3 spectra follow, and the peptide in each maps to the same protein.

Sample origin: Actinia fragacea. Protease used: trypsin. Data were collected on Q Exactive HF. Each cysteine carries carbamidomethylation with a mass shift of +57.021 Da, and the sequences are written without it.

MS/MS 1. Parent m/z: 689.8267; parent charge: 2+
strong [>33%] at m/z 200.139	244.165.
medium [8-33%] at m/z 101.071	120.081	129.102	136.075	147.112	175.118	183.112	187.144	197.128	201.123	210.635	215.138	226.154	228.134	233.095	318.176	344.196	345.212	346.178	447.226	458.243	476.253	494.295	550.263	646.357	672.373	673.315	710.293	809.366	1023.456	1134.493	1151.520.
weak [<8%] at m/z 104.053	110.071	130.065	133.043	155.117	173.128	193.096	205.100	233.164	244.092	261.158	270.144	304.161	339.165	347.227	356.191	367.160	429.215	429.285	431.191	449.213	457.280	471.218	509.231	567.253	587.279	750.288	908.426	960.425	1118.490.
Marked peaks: [(101.071, "immonium Q"), (104.053, "immonium M"), (129.102, "y1-H2O"), (133.043, "immonium C(cam)"), (147.112, "y1"), (200.139, "a2"), (228.134, "b2"), (261.158, "y2"), (318.176, "y3"), (339.165, "b3-NH3"), (356.191, "b3"), (449.213, "y4"), (471.218, "b4"), (550.263, "y5"), (567.253, "y10-H2O++"), (710.293, "y6"), (809.366, "y7"), (908.426, "y8"), (1023.456, "y9"), (1118.490, "b10"), (1134.493, "y10-NH3"), (1151.520, "y10")]
Putative peptide: NLQDVVCTMGNK [99%]

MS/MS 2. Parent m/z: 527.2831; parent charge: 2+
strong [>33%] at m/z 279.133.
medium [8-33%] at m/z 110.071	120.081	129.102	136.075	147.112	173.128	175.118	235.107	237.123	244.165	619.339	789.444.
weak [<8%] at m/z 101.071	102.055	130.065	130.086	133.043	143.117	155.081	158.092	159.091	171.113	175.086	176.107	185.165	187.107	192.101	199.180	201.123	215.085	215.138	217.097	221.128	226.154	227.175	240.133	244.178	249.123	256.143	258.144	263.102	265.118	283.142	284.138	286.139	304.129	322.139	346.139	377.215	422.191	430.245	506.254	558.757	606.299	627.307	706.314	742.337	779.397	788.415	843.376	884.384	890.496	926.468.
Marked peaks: [(102.055, "immonium E"), (136.075, "immonium Y"), (158.092, "y1-NH3"), (175.118, "y1"), (237.123, "a2"), (265.118, "b2"), (304.129, "b3-H2O"), (322.139, "b3"), (377.215, "y3"), (506.254, "y4"), (619.339, "y5"), (789.444, "y7"), (890.496, "y8")]
Putative peptide: YTGILETTR [99%]

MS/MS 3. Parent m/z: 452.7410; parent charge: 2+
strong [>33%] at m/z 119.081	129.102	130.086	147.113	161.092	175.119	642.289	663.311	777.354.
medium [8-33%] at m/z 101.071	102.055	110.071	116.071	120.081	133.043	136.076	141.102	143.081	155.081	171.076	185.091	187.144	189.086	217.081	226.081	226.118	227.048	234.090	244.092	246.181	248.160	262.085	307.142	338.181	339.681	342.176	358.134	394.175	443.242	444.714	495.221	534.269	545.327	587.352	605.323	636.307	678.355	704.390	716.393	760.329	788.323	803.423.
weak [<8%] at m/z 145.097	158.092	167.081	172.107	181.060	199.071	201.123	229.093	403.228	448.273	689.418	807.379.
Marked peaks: [(102.055, "immonium E"), (129.102, "y1-H2O"), (130.086, "y1-NH3"), (147.113, "y1"), (161.092, "a2"), (171.076, "b2-H2O"), (189.086, "b2"), (246.181, "y2"), (342.176, "int. NNL"), (358.134, "int. ENN"), (587.352, "y5"), (716.393, "y6"), (803.423, "y7")]
Putative peptide: TSENNLVK [99%]

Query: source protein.
non-specific serine/threonine protein kinase (LOC116303209, A0A6P8INW3, Actinia tenebrosa).